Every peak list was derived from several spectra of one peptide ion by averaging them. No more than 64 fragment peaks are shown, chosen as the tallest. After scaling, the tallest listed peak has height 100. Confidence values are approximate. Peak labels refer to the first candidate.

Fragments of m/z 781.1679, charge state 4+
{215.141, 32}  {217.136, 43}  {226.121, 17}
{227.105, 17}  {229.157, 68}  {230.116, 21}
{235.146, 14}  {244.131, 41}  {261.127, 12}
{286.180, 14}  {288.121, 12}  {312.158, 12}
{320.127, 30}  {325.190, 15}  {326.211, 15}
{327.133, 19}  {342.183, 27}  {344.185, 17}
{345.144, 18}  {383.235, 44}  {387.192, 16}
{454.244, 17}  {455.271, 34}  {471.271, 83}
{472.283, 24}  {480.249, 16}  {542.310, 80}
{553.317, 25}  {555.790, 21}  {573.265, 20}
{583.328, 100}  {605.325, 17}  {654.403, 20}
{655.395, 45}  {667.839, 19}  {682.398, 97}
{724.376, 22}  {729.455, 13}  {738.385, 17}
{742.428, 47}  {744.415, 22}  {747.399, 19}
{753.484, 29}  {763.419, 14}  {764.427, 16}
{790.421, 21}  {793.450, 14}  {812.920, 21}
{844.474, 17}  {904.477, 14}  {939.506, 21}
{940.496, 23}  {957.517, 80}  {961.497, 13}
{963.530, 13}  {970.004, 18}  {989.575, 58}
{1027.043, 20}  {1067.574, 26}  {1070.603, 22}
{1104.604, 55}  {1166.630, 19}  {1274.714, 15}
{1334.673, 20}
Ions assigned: 471.271 y4 | 542.310 y5 +A | 655.395 y6 +I | 742.428 y7 +S | 957.517 y9 +NT | 1070.603 y10 +I | 763.419 b7 | 963.530 b9 +SL | 555.790 b10++ +M[Oxidation] | 605.325 b11++ +V | 747.399 b14++ +LGN | 812.920 b15++ +M | 970.004 b18++ +VTN | 940.496 b27+++ | 454.244 y4-NH3 | 939.506 y9-H2O | 961.497 b18-NH3++ | 455.271 int NLIN | 472.283 y4 M+1
Best match: HKAPTDLSLM[Oxidation]VLGNMVTNLINTSIAPAQR
Reliability: 99%
Runners-up: none in contention
Formula: C134H229N39O42S2 | Calculated mass: 3120.6424 Da | Protein: UPF0352 protein YejL (yejL, P0AD24) | Location: 26-54 | Order not shown by the fragments: H1-L7, S8-L9, L12-N14, V16-N18, N21-T22, P26-A27, Q28-R29

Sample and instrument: The sample material stems from Escherichia coli. Fragmentation | HCD.